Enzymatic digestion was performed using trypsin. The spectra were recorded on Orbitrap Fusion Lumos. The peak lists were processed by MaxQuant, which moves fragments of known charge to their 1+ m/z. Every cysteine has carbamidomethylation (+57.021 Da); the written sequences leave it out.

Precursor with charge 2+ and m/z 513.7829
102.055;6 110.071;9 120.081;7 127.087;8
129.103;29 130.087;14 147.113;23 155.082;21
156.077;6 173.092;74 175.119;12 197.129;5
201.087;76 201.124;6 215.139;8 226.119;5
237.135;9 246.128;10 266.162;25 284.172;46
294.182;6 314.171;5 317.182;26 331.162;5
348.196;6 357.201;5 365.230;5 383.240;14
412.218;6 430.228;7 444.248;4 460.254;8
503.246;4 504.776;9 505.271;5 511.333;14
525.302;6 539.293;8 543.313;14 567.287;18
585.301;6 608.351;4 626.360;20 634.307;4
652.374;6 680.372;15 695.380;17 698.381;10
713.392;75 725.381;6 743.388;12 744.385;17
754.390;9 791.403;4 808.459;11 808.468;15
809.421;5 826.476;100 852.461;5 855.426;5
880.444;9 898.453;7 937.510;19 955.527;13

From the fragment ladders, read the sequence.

Precursor m/z = 513.7829, charge = 2+, neutral mass = 1025.551 Da.

y ladder, read from the C-terminal end, beginning with water plus a proton (19.018):
y1 147.113: +128.095 = K
y2 284.172: +137.059 = H
y3 383.240: +99.068 = V
y4 511.333: +128.093 = K
y5 626.360: +115.027 = D
y6 713.392: +87.032 = S
y7 826.476: +113.084 = L/I
y8 955.527: +129.051 = E
Beyond the last y ion, up to the whole peptide (MH+): 71.03 = A

b fragments, read from the N-terminus, starting with one proton (1.007):
b2 201.087: +200.080 = a gap that fits A + E (order open)
b3 314.171: +113.084 = L/I
b ion 743.388: +429.217 = an unread stretch
b ion 880.444: +137.056 = H
MH+ - H2O - last b ion: 128.10 = K

AELSDKVHK matches; calculated mass 1025.551 Da. Telling L from I takes more than these masses.

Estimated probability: 99%
Fragment ions:
imm E 102.055
imm H 110.071
y1-18 129.103
y1-17 130.087
y1 147.113
a2 173.092
b2 201.087
internal-LS 201.124
internal-VH 237.135
y2-18 266.162
y2 284.172
b3 314.171
internal-SDK 331.162
y6-18^2+ 348.196
y6^2+ 357.201
y3-18 365.230
y3 383.240
internal-SDKV 430.228
internal-LSDK 444.248
parent-18^2+ 504.776
parent-17^2+ 505.271
y4 511.333
y5-18 608.351
y5 626.360
y6-18 695.380
y6 713.392
b7-18 725.381
b7 743.388
y7-18 808.468
y7 826.476
a8 852.461
b8 880.444
y8-18 937.510
y8 955.527